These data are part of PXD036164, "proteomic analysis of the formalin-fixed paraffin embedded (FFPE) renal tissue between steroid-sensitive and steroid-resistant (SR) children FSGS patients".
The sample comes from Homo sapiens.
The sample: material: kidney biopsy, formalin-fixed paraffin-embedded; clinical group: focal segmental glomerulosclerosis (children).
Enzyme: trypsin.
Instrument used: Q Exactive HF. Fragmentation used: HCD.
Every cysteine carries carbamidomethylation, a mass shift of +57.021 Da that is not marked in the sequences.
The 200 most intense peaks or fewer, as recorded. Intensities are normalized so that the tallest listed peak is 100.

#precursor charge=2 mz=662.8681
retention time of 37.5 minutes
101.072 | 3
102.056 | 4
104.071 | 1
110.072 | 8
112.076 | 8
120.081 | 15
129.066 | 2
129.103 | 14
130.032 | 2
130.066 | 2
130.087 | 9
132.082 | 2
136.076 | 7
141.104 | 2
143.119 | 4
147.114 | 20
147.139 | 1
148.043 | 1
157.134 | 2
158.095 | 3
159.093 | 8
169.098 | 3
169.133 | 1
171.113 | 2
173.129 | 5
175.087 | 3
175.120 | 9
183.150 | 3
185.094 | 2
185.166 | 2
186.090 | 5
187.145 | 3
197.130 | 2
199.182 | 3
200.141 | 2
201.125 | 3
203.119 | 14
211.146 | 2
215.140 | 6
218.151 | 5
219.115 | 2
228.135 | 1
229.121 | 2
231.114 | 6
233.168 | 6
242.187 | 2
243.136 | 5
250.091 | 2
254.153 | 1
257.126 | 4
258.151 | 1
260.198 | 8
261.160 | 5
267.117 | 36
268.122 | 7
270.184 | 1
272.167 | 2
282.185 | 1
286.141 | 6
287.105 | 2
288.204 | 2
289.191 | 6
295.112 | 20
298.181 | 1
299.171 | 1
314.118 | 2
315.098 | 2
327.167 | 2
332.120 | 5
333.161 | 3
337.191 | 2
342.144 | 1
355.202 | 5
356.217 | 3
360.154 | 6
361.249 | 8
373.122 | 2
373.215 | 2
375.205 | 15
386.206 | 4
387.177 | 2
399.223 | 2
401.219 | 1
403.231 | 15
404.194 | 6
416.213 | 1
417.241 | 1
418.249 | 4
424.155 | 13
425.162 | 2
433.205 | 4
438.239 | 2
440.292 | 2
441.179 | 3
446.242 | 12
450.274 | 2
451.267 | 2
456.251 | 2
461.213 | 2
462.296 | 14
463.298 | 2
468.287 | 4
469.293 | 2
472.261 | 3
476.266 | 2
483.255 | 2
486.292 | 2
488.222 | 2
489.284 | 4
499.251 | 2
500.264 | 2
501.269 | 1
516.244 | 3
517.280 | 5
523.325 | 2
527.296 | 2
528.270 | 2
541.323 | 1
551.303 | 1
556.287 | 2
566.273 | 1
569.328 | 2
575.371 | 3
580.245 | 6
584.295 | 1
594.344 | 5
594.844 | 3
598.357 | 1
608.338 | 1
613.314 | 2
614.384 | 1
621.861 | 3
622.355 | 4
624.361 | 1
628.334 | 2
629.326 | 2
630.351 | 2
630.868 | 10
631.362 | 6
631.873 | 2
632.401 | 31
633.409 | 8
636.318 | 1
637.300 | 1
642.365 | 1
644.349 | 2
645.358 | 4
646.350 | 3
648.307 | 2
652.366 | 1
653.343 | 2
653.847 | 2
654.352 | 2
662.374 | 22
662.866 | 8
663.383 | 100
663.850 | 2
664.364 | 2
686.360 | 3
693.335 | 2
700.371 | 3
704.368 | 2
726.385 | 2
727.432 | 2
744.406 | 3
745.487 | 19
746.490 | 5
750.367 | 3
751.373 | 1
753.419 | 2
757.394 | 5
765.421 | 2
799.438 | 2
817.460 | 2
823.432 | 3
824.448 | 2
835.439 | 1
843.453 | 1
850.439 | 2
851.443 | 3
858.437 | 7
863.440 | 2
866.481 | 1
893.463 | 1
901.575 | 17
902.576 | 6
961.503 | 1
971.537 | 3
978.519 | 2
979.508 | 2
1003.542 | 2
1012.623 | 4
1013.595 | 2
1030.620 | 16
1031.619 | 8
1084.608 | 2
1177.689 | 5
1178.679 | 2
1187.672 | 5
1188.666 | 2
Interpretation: M[Oxidation]FEK[Formyl]LGITTIK - 90%
Chemical formula: C60H101N13O18S
Calculated mass: 1323.7108 Da
Source protein: Glycine amidinotransferase, mitochondrial (GATM, P50440)
Location: 382-392
Species: Homo sapiens
Measured neutral mass: 1323.722 Da
Residues whose order the peaks leave open: G6-I7
What each peak is:
267.117	a_2
632.401	y_6
147.114	y_1
295.112	b_2
745.487	y_7
901.575	y_8
1030.620	y_9
120.081	imm. F
462.296	y_4
129.103	y_1-H2O
424.155	b_3
630.868	parent-CH4SO^2
130.087	y_1-NH3
662.866	parent^2
633.409	y_6+i
361.249	y_3
1031.619	y_9+i
260.198	y_2
268.122	a_2+i
231.114	b_2-CH4SO
580.245	b_4
360.154	b_3-CH4SO
902.576	y_8+i
746.490	y_7+i
1177.689	y_10
102.056	imm. E
693.335	b_5
463.298	y_4+i
799.438	b_7-CH4SO
242.187	y_2-H2O
1013.595	y_9-NH3
440.292	internal K[Formyl]LGI
456.251	internal EK[Formyl]LG
863.440	b_7
399.223	internal EK[Formyl]L
425.162	b_3+i
614.384	y_6-H2O
835.439	a_7